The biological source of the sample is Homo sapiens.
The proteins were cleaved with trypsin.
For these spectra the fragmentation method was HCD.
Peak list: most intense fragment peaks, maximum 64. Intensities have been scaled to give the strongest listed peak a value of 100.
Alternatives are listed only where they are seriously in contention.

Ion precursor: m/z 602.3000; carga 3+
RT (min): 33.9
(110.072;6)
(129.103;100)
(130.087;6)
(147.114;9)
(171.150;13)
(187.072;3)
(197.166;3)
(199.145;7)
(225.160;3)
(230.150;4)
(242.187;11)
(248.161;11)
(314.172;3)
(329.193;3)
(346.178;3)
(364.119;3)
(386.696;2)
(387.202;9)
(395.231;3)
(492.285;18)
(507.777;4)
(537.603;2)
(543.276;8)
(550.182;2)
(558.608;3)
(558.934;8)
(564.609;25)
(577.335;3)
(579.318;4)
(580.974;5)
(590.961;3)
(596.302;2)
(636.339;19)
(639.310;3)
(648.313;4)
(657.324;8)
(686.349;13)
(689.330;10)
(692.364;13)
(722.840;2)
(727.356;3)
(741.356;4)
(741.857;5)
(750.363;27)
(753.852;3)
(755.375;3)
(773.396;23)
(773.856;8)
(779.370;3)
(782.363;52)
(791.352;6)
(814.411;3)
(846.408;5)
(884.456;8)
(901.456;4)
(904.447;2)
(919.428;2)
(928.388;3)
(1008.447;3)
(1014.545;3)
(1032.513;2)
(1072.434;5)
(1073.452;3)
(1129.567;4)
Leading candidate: LKGETM[Oxidation]DLQHGSPFTK
Conf.: 0.99
PTMs: oxidation on M6
Share of listed intensity explained: 74%
Protein match: L-lactate dehydrogenase A-like 6B (LDHAL6B, Q9BYZ2)
Position in protein: 107-122
Species: Homo sapiens
Observed mass: 1803.878 Da
Order not shown by the fragments: T5-M6
Labelled peaks: 110.072 H immonium, 129.103 y1-H2O, 130.087 y1-NH3, 147.114 y1, 187.072 int. GE, 225.160 b2-NH3, 230.150 y2-H2O, 242.187 b2, 248.161 y2, 346.178 int. PFT, 364.119 int. TM[Oxidation]D, 387.202 y7++, 395.231 y3, 492.285 y4, 507.777 y9++, 564.609 y15+++, 579.318 y5, 580.974 p-CH4SO+++, 596.302 p-H2O+++, 636.339 y6, 648.313 b12-H2O++, 689.330 y12++, 750.363 y14-CH4SO++, 753.852 y13++, 773.396 y7, 773.856 y14-NH3++, 779.370 b14++, 782.363 y14++, 814.411 y15-CH4SO++, 846.408 y15++, 901.456 y8, 904.447 b8, 1014.545 y9, 1032.513 b9, 1129.567 y10